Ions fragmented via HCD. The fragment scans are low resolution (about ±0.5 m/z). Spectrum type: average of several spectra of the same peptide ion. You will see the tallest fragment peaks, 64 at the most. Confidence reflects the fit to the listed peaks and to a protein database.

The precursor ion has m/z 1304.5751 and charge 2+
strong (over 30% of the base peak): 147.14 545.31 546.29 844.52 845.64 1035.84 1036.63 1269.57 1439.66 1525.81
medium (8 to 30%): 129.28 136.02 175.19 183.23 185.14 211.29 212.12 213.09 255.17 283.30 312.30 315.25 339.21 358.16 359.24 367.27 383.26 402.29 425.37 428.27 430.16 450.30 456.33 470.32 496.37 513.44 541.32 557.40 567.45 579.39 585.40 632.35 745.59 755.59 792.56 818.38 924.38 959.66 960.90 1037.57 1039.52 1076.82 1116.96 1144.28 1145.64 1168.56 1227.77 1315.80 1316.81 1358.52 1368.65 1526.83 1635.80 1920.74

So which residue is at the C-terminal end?
Lysine, written K.

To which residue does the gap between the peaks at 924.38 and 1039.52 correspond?
A residue mass of 115.03, that of aspartate (D), matches the observed gap of 115.14.

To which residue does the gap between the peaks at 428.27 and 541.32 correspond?
A residue mass of 113.08, that of leucine or isoleucine (L/I), matches the observed gap of 113.05.

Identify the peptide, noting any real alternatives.
  ALGDALFGPMPVAVTEDDDDEGDMK (prob. 0.99)

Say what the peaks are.
129.28 = y1-H2O; 147.14 = y1; 185.14 = b2; 339.21 = b4-H2O; 428.27 = b5; 450.30 = y4; 513.44 = a6; 541.32 = b6; 579.39 = y5; 745.59 = b8; 818.38 = y15^2; 924.38 = y8; 1039.52 = y9; 1168.56 = y10; 1269.57 = y11; 1368.65 = y12; 1439.66 = y13; 1635.80 = y15; 1920.74 = y18